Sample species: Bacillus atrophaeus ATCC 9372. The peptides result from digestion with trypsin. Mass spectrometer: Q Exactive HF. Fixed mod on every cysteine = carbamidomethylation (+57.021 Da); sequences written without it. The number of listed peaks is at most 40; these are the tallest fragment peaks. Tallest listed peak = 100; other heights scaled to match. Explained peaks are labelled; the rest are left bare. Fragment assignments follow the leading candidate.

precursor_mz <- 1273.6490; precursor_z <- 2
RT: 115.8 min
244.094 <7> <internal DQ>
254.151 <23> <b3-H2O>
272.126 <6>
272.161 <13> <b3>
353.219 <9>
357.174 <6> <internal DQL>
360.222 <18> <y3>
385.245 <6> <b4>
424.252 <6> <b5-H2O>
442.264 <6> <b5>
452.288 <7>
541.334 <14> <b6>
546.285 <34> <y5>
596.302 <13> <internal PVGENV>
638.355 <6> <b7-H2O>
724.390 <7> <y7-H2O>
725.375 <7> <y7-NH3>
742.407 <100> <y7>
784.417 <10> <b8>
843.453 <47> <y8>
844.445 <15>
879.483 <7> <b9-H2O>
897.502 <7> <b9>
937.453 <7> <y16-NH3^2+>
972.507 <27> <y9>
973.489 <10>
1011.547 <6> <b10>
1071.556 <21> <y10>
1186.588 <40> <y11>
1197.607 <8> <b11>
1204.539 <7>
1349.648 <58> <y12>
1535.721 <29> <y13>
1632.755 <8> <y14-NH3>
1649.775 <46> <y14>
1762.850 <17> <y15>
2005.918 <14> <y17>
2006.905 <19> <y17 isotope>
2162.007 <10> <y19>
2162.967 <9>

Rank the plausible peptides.
ASLLGVDQLNWYDVETPVGENVK - confident, 99%

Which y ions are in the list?
y3, y5, y7, y8, y9, y10, y11, y12, y13, y14, y15, y17 and y19.